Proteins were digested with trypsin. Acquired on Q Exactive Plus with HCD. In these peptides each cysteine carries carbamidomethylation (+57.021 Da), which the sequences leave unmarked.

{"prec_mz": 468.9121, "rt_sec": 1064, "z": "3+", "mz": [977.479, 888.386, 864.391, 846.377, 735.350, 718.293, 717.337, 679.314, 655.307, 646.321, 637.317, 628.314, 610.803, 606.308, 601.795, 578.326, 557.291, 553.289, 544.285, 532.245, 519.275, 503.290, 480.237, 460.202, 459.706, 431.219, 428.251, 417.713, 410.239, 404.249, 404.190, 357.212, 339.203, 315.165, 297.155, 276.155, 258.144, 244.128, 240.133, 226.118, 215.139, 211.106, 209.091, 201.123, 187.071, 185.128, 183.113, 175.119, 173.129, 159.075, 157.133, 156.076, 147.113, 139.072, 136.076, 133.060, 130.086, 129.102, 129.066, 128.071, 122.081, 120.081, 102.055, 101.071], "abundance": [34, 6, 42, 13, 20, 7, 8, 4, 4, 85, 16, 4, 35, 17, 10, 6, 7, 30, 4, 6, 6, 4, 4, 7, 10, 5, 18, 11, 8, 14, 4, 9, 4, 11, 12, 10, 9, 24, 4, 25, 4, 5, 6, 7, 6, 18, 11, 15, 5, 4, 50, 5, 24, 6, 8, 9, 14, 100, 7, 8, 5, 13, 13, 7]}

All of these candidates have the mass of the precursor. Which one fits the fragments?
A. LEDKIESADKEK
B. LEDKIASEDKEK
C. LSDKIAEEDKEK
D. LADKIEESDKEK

D = LADKIEESDKEK. Tally of matched b and y ions: 5 for A, 6 for B, 6 for C and 13 for D.

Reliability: 0.99
Fragment ions:
102.055  immonium E
129.102  y1-18
130.086  y1-17
147.113  y1
157.133  a2
159.075  int AD-28
185.128  b2
187.071  int AD
244.128  int DK
258.144  y2-18
276.155  y2
315.165  int ADK
357.212  int DKI
404.249  y3
410.239  b4-18
428.251  b4
431.219  y11^3
460.202  int ESDK
480.237  y8-18^2
519.275  y4
544.285  y9-18^2
553.289  y9^2
601.795  y10-18^2
606.308  y5
610.803  y10^2
637.317  y11-18^2
646.321  y11^2
717.337  y6-18
735.350  y6
846.377  y7-18
864.391  y7
977.479  y8